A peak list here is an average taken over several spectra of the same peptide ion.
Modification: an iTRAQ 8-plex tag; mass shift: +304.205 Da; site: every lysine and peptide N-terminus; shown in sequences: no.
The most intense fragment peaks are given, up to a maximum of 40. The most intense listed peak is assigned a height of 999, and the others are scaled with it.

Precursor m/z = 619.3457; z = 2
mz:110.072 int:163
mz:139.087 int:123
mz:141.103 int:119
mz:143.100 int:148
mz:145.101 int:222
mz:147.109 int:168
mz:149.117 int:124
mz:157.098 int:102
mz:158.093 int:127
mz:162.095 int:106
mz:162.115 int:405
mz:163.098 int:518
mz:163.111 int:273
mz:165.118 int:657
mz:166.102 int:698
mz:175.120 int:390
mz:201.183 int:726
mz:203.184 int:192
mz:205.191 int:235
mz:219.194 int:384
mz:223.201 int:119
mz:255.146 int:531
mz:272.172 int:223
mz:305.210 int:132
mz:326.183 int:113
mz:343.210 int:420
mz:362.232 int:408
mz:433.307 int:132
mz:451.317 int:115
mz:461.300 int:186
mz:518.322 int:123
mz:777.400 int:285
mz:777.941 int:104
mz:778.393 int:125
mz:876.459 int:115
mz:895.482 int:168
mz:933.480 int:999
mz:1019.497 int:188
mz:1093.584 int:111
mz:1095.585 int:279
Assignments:
y1 +R	175.120
y2 +P	272.172
y3 +A	343.210
y7	777.400
y8 +V	876.459
b1 +G	362.232
b2 +V	461.300
b3 +G	518.322
b6 +FTE	895.482
y1-NH3	158.093
y2-NH3	255.146
y3-NH3	326.183
a2	433.307
intact tag	305.210
y7 iso1	778.393
Match: GVGFTEAPR, high, 99%
Modified residues: only the fixed ones | Monoisotopic mass: 1236.6769 Da | Bond coverage: 6 of 8 | Protein match: Hydrogenase-1 large chain (hyaB, P0ACD8) | Species: Escherichia coli | Order taken from the database: F4-E6

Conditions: This sample is of Escherichia coli origin. Fragmented using HCD.